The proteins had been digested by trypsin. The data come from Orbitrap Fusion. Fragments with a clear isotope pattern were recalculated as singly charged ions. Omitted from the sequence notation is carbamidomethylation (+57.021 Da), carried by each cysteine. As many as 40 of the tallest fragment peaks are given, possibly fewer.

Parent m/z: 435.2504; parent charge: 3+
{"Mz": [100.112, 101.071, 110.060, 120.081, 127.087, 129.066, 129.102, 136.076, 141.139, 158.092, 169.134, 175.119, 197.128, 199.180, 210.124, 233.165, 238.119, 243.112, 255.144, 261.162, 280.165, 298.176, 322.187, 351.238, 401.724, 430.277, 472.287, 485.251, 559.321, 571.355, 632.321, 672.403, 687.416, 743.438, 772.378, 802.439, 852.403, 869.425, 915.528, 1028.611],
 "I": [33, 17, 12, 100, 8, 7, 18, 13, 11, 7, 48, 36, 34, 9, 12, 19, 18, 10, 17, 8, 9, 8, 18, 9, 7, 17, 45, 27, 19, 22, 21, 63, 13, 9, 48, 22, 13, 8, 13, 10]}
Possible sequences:
* GAFLIDKEGVVR [near certain, 99%]
Modifications: none; Chemical formula: C59H98N16O17; Mass error: -0.2 ppm; Matched intensity: 33%; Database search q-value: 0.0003; Order not fixed by the main ion series: G1-A2, G9-V11
Peak identities: 101.071 -> a2, 120.081 -> imm. F, 129.066 -> b2, 158.092 -> y1-NH3, 175.119 -> y1, 280.165 -> y5++, 401.724 -> y7++, 430.277 -> y4, 559.321 -> y5, 687.416 -> y6, 802.439 -> y7, 915.528 -> y8, 1028.611 -> y9